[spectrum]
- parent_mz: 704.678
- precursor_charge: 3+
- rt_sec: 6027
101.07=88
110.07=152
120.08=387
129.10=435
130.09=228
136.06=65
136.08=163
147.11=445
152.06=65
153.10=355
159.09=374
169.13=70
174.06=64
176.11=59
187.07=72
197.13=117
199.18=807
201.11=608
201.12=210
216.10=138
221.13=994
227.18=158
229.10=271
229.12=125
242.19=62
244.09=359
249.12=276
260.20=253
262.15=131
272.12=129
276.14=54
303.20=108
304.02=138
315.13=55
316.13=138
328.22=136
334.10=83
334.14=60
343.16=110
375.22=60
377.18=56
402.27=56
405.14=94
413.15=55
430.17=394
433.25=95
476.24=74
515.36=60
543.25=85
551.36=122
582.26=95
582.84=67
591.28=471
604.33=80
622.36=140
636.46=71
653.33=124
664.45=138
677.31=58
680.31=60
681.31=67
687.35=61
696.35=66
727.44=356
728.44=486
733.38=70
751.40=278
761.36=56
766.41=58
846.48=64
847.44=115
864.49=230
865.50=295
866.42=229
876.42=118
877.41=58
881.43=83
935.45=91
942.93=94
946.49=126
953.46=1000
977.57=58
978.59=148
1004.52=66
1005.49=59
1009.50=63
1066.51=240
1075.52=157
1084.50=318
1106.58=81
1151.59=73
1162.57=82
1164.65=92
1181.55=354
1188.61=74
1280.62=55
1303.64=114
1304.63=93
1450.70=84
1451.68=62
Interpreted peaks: y1+ (147.11), y5+ (604.33), y6+ (733.38), y8+ (946.49), y9+ (1075.52), y10+ (1188.61), y11+ (1303.64), y12+ (1450.70), y13++ (761.36), b2+ (249.12), b4+ (377.18), b5+ (476.24), b6+ (591.28), b16++ (876.42), y1-H2O+ (129.10), y1-NH3+ (130.09), a2+ (221.13), int. GVD (272.12), int. FAG (276.14), int. DAF (334.14), int. EVN (343.16), imm(F) (120.08)
Proposed sequence: TFAGVDAFDIEVNEKDVDK
ID confidence: 0.99
Also possible: none
Modifications: none; Calculated monoisotopic mass: 2111.0059 Da; Bond coverage: 13 of 18

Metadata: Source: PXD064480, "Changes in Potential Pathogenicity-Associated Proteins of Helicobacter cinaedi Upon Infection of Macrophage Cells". Material from Helicobacter cinaedi CCUG 18818 = ATCC BAA-847 was analysed. Sample conditions: strain: ATCC BAA-847. Peptides were generated by digestion with trypsin. Which instrument? Q Exactive HF.